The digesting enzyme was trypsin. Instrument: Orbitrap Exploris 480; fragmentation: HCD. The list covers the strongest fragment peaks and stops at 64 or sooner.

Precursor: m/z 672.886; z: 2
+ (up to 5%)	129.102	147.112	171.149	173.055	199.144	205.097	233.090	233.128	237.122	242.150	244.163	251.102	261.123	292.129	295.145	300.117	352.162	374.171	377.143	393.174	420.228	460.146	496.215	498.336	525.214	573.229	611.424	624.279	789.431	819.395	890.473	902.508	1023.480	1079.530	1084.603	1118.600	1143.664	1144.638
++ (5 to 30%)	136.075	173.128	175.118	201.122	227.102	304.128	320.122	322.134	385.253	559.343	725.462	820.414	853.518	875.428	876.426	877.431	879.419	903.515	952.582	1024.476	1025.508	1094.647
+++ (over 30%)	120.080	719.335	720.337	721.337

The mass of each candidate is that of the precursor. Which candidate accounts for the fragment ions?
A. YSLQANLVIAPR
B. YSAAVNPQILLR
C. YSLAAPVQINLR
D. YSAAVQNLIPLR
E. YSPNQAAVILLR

Choose D, YSAAVQNLIPLR.

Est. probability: 0.99
Labelled peaks:
mz,ion
175.118,y1
385.253,y3
498.336,y4
611.424,y5
725.462,y6
853.518,y7
952.582,y8
1094.647,y10
251.102,b2
322.134,b3
393.174,b4
233.090,b2-H2O
304.128,b3-H2O
136.075,imm(Y)